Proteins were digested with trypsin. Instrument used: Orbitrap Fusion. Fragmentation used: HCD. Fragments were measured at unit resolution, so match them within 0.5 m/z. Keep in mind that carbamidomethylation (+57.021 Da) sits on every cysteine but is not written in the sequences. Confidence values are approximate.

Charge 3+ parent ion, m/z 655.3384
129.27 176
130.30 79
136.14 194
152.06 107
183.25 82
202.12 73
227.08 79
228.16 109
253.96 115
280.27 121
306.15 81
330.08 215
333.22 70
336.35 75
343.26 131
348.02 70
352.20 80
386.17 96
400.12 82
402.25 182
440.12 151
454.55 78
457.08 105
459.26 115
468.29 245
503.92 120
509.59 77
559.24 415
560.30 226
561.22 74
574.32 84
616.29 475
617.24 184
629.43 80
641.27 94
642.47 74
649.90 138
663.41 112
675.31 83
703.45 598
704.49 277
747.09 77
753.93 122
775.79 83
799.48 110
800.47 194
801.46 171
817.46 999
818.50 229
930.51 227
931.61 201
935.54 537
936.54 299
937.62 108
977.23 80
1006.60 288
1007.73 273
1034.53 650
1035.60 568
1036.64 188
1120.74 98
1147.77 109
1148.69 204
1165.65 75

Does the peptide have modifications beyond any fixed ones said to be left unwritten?
Nope.

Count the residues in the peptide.
19 residues.

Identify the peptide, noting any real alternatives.
#1 RPVFYTGGGVINSGPEASR (confidence 0.99)

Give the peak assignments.
y3: 333.22
y5: 559.24
y5²⁺: 280.27
y6: 616.29
y7²⁺: 352.20
y8: 817.46
y9: 930.51
b5: 663.41
b9: 935.54
b9²⁺: 468.29
b10: 1034.53
b11: 1147.77
b11²⁺: 574.32
b13²⁺: 675.31
y8-H2O: 799.48
b3-NH3: 336.35
b9-H2O²⁺: 459.26
y7 or b14²⁺: 703.45
immonium Y: 136.14
y6 M+1: 617.24
y8 M+1: 818.50
b9 M+1: 936.54

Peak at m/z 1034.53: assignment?
m/z 1034.53 is identified as b10, representing the first 10 residues (RPVFYTGGGV), charge 1+.

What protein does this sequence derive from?
Acetolactate synthase (ilvI, A0A2N9AI85), residues 212 to 230 (not unique: other genes encoding it, 2).